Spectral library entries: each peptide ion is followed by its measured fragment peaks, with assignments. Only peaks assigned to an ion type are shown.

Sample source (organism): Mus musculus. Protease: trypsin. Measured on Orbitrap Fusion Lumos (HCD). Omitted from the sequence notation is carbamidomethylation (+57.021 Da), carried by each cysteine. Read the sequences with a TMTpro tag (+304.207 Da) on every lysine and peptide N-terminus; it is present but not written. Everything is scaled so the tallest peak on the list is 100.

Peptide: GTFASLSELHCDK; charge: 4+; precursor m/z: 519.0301
110.071   21 immonium H
120.081   100 immonium F
288.135   22 internal-FAS-18
305.215   4 whole tag
306.145   6 internal-FAS
363.692   4 y3^2
432.223   33 y4^2
451.321   20 y1
488.765   10 y5^2
566.350   18 y2
687.856   4 y9-18^2
723.374   4 y10-18^2
726.379   59 y3
796.908   4 y11-18^2
805.919   8 y11^2
863.438   20 y4
Estimated probability: 0.99

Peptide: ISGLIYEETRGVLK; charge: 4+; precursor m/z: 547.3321
102.055   34 immonium E
136.076   34 immonium Y
305.215   18 whole tag
390.304   11 a1
418.298   50 b1
451.320   18 y1
489.325   22 y6^2
553.846   29 y7^2
562.352   62 b3
564.405   13 y2
609.359   7 y8-18^2
618.368   51 y8^2
647.442   20 a4
675.436   90 b4
699.900   100 y9^2
756.444   11 y10^2
762.421   7 b11^2
788.521   24 b5
Estimated probability: 0.99